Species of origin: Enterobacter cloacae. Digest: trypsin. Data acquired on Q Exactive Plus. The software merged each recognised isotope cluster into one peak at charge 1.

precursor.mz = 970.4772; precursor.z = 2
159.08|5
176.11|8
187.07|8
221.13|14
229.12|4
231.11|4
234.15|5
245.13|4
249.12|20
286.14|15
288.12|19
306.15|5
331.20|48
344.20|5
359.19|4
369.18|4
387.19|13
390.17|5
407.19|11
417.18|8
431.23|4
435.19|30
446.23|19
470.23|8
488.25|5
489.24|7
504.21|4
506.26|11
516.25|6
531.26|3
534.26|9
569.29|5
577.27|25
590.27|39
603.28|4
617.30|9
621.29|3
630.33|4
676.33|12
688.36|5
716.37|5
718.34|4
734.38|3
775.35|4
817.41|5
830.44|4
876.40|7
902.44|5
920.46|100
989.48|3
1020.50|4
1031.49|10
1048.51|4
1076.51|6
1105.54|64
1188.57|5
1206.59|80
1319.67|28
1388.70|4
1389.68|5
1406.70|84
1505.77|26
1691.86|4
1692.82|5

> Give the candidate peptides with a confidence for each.
1. FTGEVSLTGQPFVMDPSK | almost certain, 99%

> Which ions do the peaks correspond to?
159.08 -> int TG, 187.07 -> int GE, 221.13 -> a(2)+, 229.12 -> int EV, 231.11 -> b(2)-H2O+, 234.15 -> y(2)+, 245.13 -> int PF, 249.12 -> b(2)+, 286.14 -> int GEV, 288.12 -> int TGE, 306.15 -> b(3)+, 331.20 -> y(3)+, 344.20 -> int PFV, 359.19 -> int SLTG, 387.19 -> int TGEV, 407.19 -> a(4)+, 417.18 -> b(4)-H2O+, 435.19 -> b(4)+, 446.23 -> y(4)+, 506.26 -> a(5)+, 516.25 -> b(5)-H2O+, 534.26 -> b(5)+, 577.27 -> y(5)+, 590.27 -> int PFVMD, 603.28 -> b(6)-H2O+, 621.29 -> b(6)+, 676.33 -> y(6)+, 716.37 -> b(7)-H2O+, 734.38 -> b(7)+, 817.41 -> b(8)-H2O+, 902.44 -> y(8)-H2O+, 920.46 -> y(8)+, 1020.50 -> b(10)+, 1031.49 -> y(9)-NH3+, 1048.51 -> y(9)+, 1105.54 -> y(10)+, 1188.57 -> y(11)-H2O+, 1206.59 -> y(11)+, 1319.67 -> y(12)+, 1388.70 -> y(13)-H2O+, 1389.68 -> y(13)-NH3+, 1406.70 -> y(13)+, 1505.77 -> y(14)+

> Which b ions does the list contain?
b2, b3, b4, b5, b6, b7 and b10.

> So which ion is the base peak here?
m/z 920.46 is y(8)+: the last 8 residues (PFVMDPSK), charge 1+.

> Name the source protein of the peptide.
Elongation factor Ts (tsf, A0ABD0BS32), residues 223 to 240.

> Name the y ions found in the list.
y2, y3, y4, y5, y6, y8, y9, y10, y11, y12, y13 and y14.